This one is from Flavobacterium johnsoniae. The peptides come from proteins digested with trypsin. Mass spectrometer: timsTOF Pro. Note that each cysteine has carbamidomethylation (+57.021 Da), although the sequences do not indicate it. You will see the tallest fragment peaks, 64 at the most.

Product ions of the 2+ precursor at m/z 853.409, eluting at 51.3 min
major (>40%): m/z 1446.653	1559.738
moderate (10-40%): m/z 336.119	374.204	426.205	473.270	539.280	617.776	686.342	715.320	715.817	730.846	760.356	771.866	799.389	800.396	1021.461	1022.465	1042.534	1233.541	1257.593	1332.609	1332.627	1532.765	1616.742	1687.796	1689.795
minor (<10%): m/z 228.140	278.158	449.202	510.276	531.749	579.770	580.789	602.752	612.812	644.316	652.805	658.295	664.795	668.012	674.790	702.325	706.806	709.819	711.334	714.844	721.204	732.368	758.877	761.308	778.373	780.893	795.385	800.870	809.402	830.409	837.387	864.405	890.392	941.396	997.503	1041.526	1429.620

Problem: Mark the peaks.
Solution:
  336.119 b3
  374.204 y4
  449.202 b4
  473.270 y5
  539.280 internal PDVNL
  658.295 b12-NH3++
  715.320 b13-NH3++
  715.817 b13-NH3++ M+1
  758.877 y14-NH3++
  761.308 b7-H2O
  771.866 b14-NH3++
  799.389 y8
  890.392 b8-NH3
  1021.461 b9
  1022.465 b9 M+1
  1041.526 y10
  1233.541 b11
  1257.593 y12
  1332.609 b12
  1429.620 b13-NH3
  1446.653 b13
  1559.738 b14
  1616.742 b15

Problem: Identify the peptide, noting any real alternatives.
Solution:
- GDYLDTNKNPDVNLGA 0.99

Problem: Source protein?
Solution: RagB/SusD family nutrient uptake outer membrane protein (BKM63_00025, A0A1J7BYA9), residues 504 to 519.